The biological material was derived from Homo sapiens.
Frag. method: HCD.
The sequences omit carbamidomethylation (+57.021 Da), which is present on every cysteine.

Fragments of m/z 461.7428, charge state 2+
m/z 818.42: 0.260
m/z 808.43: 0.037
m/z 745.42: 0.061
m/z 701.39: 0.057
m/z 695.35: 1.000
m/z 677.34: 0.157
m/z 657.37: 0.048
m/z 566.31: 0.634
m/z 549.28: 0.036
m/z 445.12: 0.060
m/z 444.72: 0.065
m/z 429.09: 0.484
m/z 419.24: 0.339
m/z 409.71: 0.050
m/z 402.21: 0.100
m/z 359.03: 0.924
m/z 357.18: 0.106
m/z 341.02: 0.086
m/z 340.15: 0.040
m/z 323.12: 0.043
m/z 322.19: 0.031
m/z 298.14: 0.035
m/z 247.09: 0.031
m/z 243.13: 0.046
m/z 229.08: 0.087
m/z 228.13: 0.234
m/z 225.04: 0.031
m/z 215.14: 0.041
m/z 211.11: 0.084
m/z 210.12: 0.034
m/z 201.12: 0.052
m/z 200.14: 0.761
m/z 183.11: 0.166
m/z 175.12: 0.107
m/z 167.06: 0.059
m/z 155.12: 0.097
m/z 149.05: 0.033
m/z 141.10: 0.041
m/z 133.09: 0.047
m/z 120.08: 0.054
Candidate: NLEFPFR
Confidence in the match: 99%
Modifications: none | Elemental formula: C44H63N11O11 | Theoretical neutral mass: 921.4709 Da | Error: +0.2 ppm | Bond coverage: 6 of 6 | From protein: mRNA-capping enzyme (RNGTT, O60942) | Position in protein: 324-330 | Taxon: Homo sapiens | Measured neutral mass: 921.471 Da
Peaks accounted for:
| m/z | ion |
|---|---|
| 120.08 | Imm-F |
| 175.12 | y1 |
| 200.14 | a2 |
| 210.12 | b2-H2O |
| 211.11 | b2-NH3 |
| 215.14 | int(LE-CO) |
| 228.13 | b2 |
| 243.13 | int(LE) |
| 322.19 | y2 |
| 340.15 | b3-NH3 |
| 357.18 | b3 |
| 402.21 | y3-NH3 |
| 419.24 | y3 |
| 549.28 | y4-NH3 |
| 566.31 | y4 |
| 677.34 | y5-H2O |
| 695.35 | y5 |
| 808.43 | y6 |